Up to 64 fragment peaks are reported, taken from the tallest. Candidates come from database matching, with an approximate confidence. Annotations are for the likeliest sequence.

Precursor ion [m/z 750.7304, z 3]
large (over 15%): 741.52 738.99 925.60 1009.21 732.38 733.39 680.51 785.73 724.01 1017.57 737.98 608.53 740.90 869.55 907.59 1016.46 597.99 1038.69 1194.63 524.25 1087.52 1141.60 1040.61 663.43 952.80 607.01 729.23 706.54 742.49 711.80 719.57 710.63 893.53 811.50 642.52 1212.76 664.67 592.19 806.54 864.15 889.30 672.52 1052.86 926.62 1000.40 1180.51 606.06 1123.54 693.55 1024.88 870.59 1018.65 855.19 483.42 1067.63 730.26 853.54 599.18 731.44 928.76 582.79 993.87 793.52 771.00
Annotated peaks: y7 at 811.50 | y9 +DN at 1040.61 | y10 +T at 1141.60 | y11 +A at 1212.76 | y11 2+ at 607.01 | b10 at 1038.69 | b12 2+ +AT at 606.06 | b15 2+ +DNT at 771.00 | b16 2+ +A at 806.54 | b18 2+ +EY at 952.80 | b19 2+ +L at 1009.21 | b9-H2O at 907.59 | y12 2+ or b13 2+ at 663.43 | b9 or y8 at 925.60 | b20 2+ or y20-H2O 2+ at 1052.86
Plausible peptides:
#1 KLVDAGLDIIATDNTAEYLSK (confidence 99%)
Modifications: none; Monoisotopic mass: 2249.1791 Da; Bonds covered: 8 of 20; Order not shown by the fragments: K1-I10, D13-N14, E17-Y18, S20-K21

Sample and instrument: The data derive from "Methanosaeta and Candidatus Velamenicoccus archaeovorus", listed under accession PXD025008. Proteins were digested with trypsin. Peptides were fragmented with CID and the spectra were recorded on LTQ Orbitrap Velos. Fragment m/z values are accurate only to about 0.5.